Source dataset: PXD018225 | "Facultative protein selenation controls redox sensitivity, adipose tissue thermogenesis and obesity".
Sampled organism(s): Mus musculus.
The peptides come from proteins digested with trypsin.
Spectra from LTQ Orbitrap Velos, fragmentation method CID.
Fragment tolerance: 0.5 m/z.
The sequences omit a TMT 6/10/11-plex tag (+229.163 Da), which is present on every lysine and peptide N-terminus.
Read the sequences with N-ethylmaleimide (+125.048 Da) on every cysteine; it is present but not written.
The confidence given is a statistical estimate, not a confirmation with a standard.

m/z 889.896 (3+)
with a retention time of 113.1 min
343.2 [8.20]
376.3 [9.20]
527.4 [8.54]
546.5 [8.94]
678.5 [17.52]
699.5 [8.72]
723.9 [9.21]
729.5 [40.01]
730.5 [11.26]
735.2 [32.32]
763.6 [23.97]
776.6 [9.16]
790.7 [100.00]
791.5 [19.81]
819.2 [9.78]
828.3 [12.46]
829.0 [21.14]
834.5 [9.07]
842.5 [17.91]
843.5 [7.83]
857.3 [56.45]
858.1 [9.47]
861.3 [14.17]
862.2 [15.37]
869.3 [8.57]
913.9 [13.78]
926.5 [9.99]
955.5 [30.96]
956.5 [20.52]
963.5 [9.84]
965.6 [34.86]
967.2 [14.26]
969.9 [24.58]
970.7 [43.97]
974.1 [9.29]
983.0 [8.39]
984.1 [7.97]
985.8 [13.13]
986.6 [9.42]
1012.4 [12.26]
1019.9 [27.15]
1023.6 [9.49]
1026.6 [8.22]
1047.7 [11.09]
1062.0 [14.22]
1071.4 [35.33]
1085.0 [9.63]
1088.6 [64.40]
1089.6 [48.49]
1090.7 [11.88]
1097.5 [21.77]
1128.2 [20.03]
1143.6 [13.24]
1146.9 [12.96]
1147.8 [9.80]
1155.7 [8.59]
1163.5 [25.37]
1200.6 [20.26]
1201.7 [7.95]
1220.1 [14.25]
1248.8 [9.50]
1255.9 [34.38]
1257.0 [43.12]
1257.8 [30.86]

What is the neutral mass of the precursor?
The calculation (m/z − 1.00728) × 3 returns 2666.666 Da.

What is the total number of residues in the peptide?
A total of 20 residues.

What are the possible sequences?
LALSDLLGPLKPSSSLAAVK (0.99)

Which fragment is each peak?
b1 (343.2); y1 (376.3); b3 (527.4); y3 (546.5); y10^2 (723.9); b5 (729.5); b11^2 (790.7); y12^2 (829.0); b6 (842.5); b6 M+1 (843.5); y13^2 (857.3); y14^2 (913.9); b14^2 (926.5); b7 (955.5); b7 M+1 (956.5); b15^2 or y15^2 (969.9); b8 (1012.4); b16^2 (1026.6); b17^2 or y17-18^2 (1062.0); y17^2 (1071.4); y9 (1088.6); y9 M+1 (1089.6); b18^2 (1097.5); b19^2 (1146.9); y19^2 (1163.5)

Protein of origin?
U3 small nucleolar RNA-associated protein 14 homolog A (Utp14a, Q640M1), residues 85 to 104.

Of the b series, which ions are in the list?
b1, b3, b5, b6, b7, b8, b11, b14, b16, b18 and b19.

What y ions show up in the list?
y1, y3, y9, y10, y12, y13, y14, y17 and y19.

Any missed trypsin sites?
No missed sites.